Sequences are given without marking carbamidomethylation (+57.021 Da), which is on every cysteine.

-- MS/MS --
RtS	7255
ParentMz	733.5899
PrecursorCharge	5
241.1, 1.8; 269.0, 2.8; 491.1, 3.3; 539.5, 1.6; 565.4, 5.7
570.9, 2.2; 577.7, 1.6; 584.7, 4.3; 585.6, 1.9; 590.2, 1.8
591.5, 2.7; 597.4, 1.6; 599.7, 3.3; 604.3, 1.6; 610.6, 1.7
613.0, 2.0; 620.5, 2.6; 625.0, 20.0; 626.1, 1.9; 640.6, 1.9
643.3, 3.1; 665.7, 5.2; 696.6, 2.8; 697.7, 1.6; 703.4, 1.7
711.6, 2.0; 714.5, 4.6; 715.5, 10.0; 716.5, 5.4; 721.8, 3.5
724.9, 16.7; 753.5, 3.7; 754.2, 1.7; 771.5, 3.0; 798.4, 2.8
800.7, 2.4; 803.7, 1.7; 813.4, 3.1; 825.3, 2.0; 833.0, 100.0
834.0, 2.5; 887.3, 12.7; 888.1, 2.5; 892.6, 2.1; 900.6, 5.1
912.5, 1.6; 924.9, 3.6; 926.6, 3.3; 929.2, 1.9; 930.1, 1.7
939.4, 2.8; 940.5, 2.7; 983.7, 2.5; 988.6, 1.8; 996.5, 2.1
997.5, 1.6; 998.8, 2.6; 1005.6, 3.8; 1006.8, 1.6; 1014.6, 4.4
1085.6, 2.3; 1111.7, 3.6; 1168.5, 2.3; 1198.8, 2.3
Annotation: y22³⁺ (833.0), y23³⁺ (887.3), b8 (892.6), b9 (1005.6), b10 (1168.5), y19³⁺ or b19³⁺ (724.9), b9+i (1006.8)
Ranked matches:
1. K(+8.01)VVNEVSQLYPEVTVNHLLVDACSMHLITNPK(+8.01) (85%)
Formula: C149[13C]12H263N39[15N]4O49S2
Mass error: -0.1 ppm
Backbone bonds with an ion: 3 of 31
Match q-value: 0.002
From protein: 3-isopropylmalate dehydrogenase (leuB, P65100)
Species: Staphylococcus aureus
Residues the ladder does not order: K1-Q8, P11-K32

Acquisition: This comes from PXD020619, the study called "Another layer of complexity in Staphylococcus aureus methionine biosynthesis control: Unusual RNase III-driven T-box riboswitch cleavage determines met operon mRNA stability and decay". In terms of species, the sample is from Staphylococcus aureus subsp. aureus str. Newman. The digesting enzyme was trypsin. Precursors were fragmented using CID. Fragment tolerance: 0.5 m/z.